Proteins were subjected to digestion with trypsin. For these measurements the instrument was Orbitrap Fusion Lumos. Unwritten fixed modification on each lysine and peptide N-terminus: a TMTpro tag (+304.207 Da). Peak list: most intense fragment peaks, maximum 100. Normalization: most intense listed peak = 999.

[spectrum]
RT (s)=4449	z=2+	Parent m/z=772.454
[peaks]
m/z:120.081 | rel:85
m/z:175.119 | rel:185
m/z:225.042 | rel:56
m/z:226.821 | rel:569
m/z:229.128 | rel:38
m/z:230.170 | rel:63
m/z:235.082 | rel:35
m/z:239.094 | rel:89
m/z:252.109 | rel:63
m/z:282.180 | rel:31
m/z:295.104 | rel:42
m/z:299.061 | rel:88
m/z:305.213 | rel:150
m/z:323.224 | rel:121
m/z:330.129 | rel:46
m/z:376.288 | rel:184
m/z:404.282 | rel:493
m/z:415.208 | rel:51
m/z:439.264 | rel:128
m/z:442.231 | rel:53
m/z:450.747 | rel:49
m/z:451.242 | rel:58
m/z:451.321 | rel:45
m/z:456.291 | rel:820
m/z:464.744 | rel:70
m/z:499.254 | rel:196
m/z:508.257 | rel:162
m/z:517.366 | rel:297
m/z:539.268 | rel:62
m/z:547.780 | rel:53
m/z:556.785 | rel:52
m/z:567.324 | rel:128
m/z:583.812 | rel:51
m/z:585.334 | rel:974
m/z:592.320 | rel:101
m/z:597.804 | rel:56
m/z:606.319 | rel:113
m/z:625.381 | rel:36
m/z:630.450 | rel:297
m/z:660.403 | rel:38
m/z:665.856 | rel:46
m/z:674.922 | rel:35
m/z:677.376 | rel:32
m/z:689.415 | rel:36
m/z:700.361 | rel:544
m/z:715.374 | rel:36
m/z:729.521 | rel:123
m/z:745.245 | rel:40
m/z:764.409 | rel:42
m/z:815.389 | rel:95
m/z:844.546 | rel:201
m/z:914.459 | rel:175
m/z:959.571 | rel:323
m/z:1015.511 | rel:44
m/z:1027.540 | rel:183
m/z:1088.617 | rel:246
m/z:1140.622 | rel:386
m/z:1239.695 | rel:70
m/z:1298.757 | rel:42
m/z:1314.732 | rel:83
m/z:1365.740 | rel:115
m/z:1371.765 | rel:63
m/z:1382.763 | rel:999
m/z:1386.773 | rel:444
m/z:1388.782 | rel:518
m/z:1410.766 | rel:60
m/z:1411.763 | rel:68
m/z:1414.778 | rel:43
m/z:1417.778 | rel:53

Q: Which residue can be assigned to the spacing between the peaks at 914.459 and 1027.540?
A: A gap of 113.081 fits leucine or isoleucine (L/I), residue mass 113.084.

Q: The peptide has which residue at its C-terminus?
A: Residue: arginine (R).

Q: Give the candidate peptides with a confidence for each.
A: VLIVDDEPLAR, 99%

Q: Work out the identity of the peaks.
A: y1 at 175.12; y4 at 456.29; y5 at 585.33; y6 at 700.36; y7 at 815.39; y8 at 914.46; y9 at 1027.54; y10 at 1140.62; b1 at 404.28; b2 at 517.37; b3 at 630.45; b4 at 729.52; b5 at 844.55; b6 at 959.57; b7 at 1088.62; b9 at 1298.76; y2-NH3 at 229.13; y4-NH3 at 439.26; y5-H2O at 567.32; a1 at 376.29; int. PLA at 282.18; int. VDD at 330.13; intact tag at 305.21